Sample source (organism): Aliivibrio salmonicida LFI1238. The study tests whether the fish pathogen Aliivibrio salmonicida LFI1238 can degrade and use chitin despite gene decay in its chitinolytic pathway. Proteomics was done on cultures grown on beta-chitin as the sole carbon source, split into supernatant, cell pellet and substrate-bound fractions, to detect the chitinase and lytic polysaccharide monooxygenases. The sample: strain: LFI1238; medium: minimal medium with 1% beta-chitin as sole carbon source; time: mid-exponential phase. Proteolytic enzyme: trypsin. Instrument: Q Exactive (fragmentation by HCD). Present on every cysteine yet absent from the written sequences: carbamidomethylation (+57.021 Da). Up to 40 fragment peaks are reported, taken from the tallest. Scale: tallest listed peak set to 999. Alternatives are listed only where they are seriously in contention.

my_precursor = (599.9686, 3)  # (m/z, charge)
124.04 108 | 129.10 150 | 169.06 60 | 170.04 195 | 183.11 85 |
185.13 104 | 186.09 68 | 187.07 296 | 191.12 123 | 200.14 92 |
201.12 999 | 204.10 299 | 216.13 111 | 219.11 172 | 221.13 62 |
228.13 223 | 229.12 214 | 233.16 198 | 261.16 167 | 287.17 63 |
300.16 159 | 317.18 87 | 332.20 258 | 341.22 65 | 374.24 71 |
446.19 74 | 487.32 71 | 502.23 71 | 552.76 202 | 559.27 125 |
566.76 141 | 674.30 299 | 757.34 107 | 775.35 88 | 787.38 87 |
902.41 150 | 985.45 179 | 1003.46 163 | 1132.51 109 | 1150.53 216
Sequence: DISKDDIDTFIAFLNA
Posterior probability: 99%
Mods: none | Theoretical neutral mass: 1796.8832 Da | Bonds covered: 9 of 15 | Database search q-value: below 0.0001 | Source protein: L-allo-threonine aldolase (gly, B6ERK3) | Position in protein: 351-366 | Organism: Aliivibrio salmonicida | Precursor neutral mass: 1796.884 Da | Stretches of unproven order: D1-I2, S3-D5, I11-F13, N15-A16
Fragment matches:
201.12,a2
204.10,y2
674.30,b6
187.07,y2-NH3
332.20,int(FIA)
228.13,int(LN)
1150.53,b10
229.12,b2
233.16,int(FI-CO)
985.45,b9-H2O
219.11,int(AF)
261.16,int(FI)
1003.46,b9
300.16,y3-NH3
902.41,b8
566.76,b10-H2O++
559.27,b5
191.12,int(AF-CO)
216.13,int(SK)
1132.51,b10-H2O
185.13,int(IA)
200.14,int(LN-CO)
787.38,b7
317.18,y3
446.19,int(SKDD)
502.23,b9++
186.09,y2-H2O